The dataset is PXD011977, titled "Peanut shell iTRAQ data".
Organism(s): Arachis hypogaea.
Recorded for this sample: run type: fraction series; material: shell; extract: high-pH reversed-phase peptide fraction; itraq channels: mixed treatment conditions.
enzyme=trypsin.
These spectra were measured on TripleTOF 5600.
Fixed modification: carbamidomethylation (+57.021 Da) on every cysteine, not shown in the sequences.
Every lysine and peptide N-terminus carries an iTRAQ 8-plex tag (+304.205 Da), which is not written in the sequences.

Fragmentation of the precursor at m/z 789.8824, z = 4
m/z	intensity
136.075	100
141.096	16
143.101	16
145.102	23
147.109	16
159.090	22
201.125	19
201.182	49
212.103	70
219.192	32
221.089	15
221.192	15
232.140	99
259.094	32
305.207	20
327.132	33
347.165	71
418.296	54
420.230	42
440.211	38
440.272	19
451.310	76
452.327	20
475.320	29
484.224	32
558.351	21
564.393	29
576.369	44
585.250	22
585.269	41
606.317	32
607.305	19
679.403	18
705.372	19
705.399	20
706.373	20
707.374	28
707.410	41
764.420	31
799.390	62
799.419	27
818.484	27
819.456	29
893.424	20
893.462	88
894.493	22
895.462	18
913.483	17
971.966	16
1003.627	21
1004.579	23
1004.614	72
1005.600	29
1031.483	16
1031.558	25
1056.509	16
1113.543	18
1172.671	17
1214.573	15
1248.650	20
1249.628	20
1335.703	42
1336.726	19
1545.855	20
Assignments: Y immonium (136.075), y2 (232.140), y3 (347.165), b1 (418.296), int PNID (440.211), b2 (475.320), y4 (484.224), b3-H2O (558.351), b3 (576.369), y5 (585.269), a4 (679.403), b4 (707.410), b5 (764.420), y7 (799.419), b6 (893.462), y8-H2O (894.493), y8-NH3 (895.462), y17²⁺ (971.966), b7 (1056.509), b8 (1113.543), b9 (1214.573)
Best hit: LGTMGEYGTPNIDIEEGYITITHN(+0.98)GR
Probability: 0.99
Mods: deamidation on N24
Chemical formula: C130[13C]7H214N35[15N]O47S
Precursor error: -12.1 ppm
Matched intensity: 41%
Bonds covered: 14 of 25
Stretches of unproven order: P10-I19, T20-I21, G25-R26